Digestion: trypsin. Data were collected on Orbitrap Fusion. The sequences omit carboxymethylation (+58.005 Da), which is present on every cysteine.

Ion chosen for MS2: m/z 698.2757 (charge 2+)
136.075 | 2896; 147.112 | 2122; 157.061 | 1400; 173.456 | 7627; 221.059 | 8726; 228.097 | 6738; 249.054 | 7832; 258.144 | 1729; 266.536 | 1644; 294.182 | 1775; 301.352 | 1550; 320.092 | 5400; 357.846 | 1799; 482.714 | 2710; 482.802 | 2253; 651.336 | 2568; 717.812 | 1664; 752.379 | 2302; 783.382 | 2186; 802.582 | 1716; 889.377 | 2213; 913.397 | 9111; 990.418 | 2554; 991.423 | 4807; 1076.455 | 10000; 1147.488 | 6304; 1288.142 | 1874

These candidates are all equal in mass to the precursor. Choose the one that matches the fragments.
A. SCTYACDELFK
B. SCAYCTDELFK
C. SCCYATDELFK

Candidate B, SCAYCTDELFK. Ion matches (b and y): 5 for A, 9 for B and 6 for C.

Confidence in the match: 99%
Labelled peaks: [(136.075, "imm Y"), (147.112, "y1+"), (221.059, "a2+"), (249.054, "b2+"), (294.182, "y2+"), (320.092, "b3+"), (651.336, "y5+"), (752.379, "y6+"), (913.397, "y7+"), (1076.455, "y8+"), (1147.488, "y9+")]